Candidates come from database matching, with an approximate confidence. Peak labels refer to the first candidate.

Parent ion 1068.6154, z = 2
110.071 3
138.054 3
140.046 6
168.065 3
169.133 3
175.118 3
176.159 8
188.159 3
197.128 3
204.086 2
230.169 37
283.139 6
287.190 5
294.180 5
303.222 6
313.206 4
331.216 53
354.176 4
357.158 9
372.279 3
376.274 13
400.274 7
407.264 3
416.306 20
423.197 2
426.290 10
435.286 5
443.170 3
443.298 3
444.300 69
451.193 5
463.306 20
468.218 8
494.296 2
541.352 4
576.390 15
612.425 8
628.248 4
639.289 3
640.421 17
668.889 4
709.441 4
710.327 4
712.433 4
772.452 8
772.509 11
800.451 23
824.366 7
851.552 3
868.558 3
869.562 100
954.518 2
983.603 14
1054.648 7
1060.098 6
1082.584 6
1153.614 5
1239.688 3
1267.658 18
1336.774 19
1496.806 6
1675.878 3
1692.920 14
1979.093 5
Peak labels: 169.13 internal PV-CO, 197.13 internal PV, 230.17 tag ion, 283.14 internal PGQ, 294.18 internal PPV, 303.22 a1, 331.22 b1, 354.18 internal PGQA, 357.16 internal PVC[+57.0215], 376.27 y1, 407.26 internal PPVL, 416.31 a2, 426.29 b2-H2O, 443.17 internal C[+57.0215]PGQ, 444.30 b2, 463.31 y2, 468.22 internal PGQAN, 494.30 internal PPVLS, 541.35 b3, 576.39 y3, 612.43 a4, 639.29 internal PVC[+57.0215]PGQ, 640.42 b4, 668.89 y11++, 772.45 a5, 772.51 y5, 800.45 b5, 851.55 y6-H2O, 869.56 y6, 954.52 b7, 983.60 y7, 1054.65 y8, 1060.10 precursor-NH3++, 1082.58 b8, 1153.61 b9, 1267.66 b10, 1336.77 y11, 1496.81 y12, 1692.92 y14
Leading candidate: [+229.1629]-TIPVC[+57.0215]PGQANPPVLSK[+229.1629]
Confidence in the match: firm
Molecular formula: C90[13C]8H164N22[15N]2O26S; Precursor error: -0.7 ppm; Matched intensity: 85%; Source protein: Fibronectin type-III domain-containing protein (NEMVEDRAFT_v1g243939, A7SAC4); Location: 652-667; Stretches of unproven order: P6-G7, P12-V13

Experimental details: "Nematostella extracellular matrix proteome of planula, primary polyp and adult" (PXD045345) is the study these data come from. The sample derives from Nematostella vectensis. Recorded for this sample: material: decellularized mesoglea (extracellular matrix). Digestion was done with trypsin. Which instrument? Q Exactive.